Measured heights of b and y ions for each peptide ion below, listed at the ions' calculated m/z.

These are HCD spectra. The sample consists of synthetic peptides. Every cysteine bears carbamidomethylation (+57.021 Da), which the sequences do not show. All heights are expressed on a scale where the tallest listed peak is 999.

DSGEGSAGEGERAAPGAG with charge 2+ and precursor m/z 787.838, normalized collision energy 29
- 147.076;10 <y2>
- 203.066;30 <b2>
- 204.098;30 <y3>
- 260.088;30 <b3>
- 301.151;999 <y4>
- 372.188;70 <y5>
- 389.130;90 <b4>
- 446.152;40 <b5>
- 533.184;30 <b6>
- 599.326;50 <y7>
- 602.247;40 <b13++>
- 604.221;30 <b7>
- 637.766;40 <b14++>
- 658.297;10 <y15++>
- 686.292;20 <b15++>
- 686.808;20 <y16++>
- 714.803;40 <b16++>
- 728.369;40 <y8>
- 750.321;70 <b17++>
- 785.390;220 <y9>
- 790.285;20 <b9>
- 914.433;60 <y10>
- 971.454;400 <y11>
- 1042.491;220 <y12>
- 1129.523;120 <y13>
- 1132.450;20 <b12>
- 1186.545;220 <y14>
- 1203.487;40 <b13>
- 1274.524;400 <b14>

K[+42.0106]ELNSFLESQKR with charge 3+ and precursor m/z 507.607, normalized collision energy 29
- 175.119;210 <y1>
- 259.656;80 <y4++>
- 300.155;330 <b2>
- 380.719;210 <y6++>
- 413.239;60 <b3>
- 497.769;190 <y8++>
- 502.258;70 <b8++>
- 518.305;549 <y4>
- 527.282;70 <b4>
- 554.791;500 <y9++>
- 611.333;969 <y10++>
- 614.314;260 <b5>
- 647.347;999 <y5>
- 675.854;420 <y11++>
- 760.431;699 <y6>
- 907.500;70 <y7>
- 994.532;60 <y8>

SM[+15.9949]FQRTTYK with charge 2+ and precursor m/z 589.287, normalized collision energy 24
- 147.113;571 <y1>
- 235.075;428 <b2>
- 310.176;428 <y2>
- 516.234;143 <b8++>
- 545.771;143 <y8++>
- 767.350;143 <b6>
- 868.398;571 <b7>
- 943.500;571 <y7>
- 1031.462;999 <b8>

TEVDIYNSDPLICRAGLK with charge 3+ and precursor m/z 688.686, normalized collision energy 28
- 147.113;40 <y1>
- 231.098;939 <b2>
- 330.166;100 <b3>
- 445.193;180 <b4>
- 514.308;370 <y9++>
- 558.277;60 <b5>
- 571.821;20 <y10++>
- 615.337;90 <y11++>
- 672.359;280 <y12++>
- 704.387;90 <y6>
- 721.340;10 <b6>
- 753.890;829 <y13++>
- 810.432;350 <y14++>
- 817.471;40 <y7>
- 867.946;899 <y15++>
- 917.480;999 <y16++>
- 982.001;50 <y17++>
- 1027.608;420 <y9>
- 1142.635;50 <y10>
- 1229.667;60 <y11>
- 1343.710;20 <y12>

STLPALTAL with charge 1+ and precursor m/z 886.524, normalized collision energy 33
- 189.087;70 <b2>
- 203.139;50 <y2>
- 302.171;110 <b3>
- 304.187;90 <y3>
- 399.224;80 <b4>
- 417.271;60 <y4>
- 470.261;330 <b5>
- 583.345;130 <b6>
- 585.361;999 <y6>
- 684.393;30 <b7>
- 698.445;50 <y7>

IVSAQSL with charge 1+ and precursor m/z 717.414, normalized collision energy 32
- 132.102;349 <y1>
- 213.160;999 <b2>
- 219.134;139 <y2>
- 300.192;685 <b3>
- 347.193;500 <y3>
- 371.229;232 <b4>
- 418.230;81 <y4>
- 499.287;267 <b5>
- 505.262;105 <y5>
- 586.320;163 <b6>

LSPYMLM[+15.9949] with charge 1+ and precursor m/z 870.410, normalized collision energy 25
- 166.053;60 <y1>
- 279.137;80 <y2>
- 410.178;110 <y3>
- 461.239;30 <b4>
- 592.280;220 <b5>
- 670.294;999 <y5>
- 705.364;260 <b6>
- 757.326;30 <y6>

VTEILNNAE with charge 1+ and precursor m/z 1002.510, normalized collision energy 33
- 201.123;213 <b2>
- 219.098;67 <y2>
- 330.166;999 <b3>
- 333.140;90 <y3>
- 443.250;685 <b4>
- 447.183;79 <y4>
- 556.334;135 <b5>
- 560.267;79 <y5>
- 670.377;101 <b6>
- 784.420;67 <b7>
- 855.457;101 <b8>

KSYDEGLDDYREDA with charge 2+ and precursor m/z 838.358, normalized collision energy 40
- 205.082;23 <y2>
- 216.134;105 <b2>
- 334.124;23 <y3>
- 379.198;81 <b3>
- 490.226;93 <y4>
- 494.225;58 <b4>
- 653.289;999 <y5>
- 768.316;232 <y6>
- 883.343;70 <y7>
- 996.427;35 <y8>
- 1023.427;12 <b9>
- 1053.448;151 <y9>
- 1182.491;93 <y10>
- 1297.518;23 <y11>

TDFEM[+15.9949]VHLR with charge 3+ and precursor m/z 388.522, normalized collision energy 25
- 175.119;120 <y1>
- 213.135;20 <y3++>
- 217.082;290 <b2>
- 262.669;10 <y4++>
- 288.203;170 <y2>
- 336.187;170 <y5++>
- 400.708;240 <y6++>
- 425.262;310 <y3>
- 474.242;999 <y7++>
- 495.223;10 <b8++>
- 524.330;210 <y4>
- 531.755;440 <y8++>
- 671.366;230 <y5>
- 800.408;140 <y6>

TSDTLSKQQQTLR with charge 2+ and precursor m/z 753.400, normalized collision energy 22
- 175.119;220 <y1>
- 189.087;30 <b2>
- 288.203;70 <y2>
- 304.114;60 <b3>
- 389.251;80 <y3>
- 405.162;150 <b4>
- 494.780;70 <y8++>
- 517.309;130 <y4>
- 518.246;200 <b5>
- 551.322;130 <y9++>
- 601.846;999 <y10++>
- 605.278;170 <b6>
- 645.368;240 <y5>
- 659.360;400 <y11++>
- 702.876;70 <y12++>
- 733.373;250 <b7>
- 773.426;709 <y6>
- 861.431;170 <b8>
- 901.521;310 <y7>
- 988.553;739 <y8>
- 1101.637;150 <y9>
- 1117.548;50 <b10>
- 1331.680;150 <b12>

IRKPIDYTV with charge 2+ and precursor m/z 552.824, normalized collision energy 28
- 118.086;110 <y1>
- 219.134;739 <y2>
- 270.192;130 <b2>
- 304.716;20 <b5++>
- 362.229;220 <b6++>
- 382.197;90 <y3>
- 398.287;160 <b3>
- 443.761;559 <b7++>
- 494.285;999 <b8++>
- 495.340;10 <b4>
- 608.424;380 <b5>
- 707.361;60 <y6>
- 723.451;799 <b6>
- 835.456;70 <y7>
- 886.515;559 <b7>
- 987.562;110 <b8>
- 991.557;10 <y8>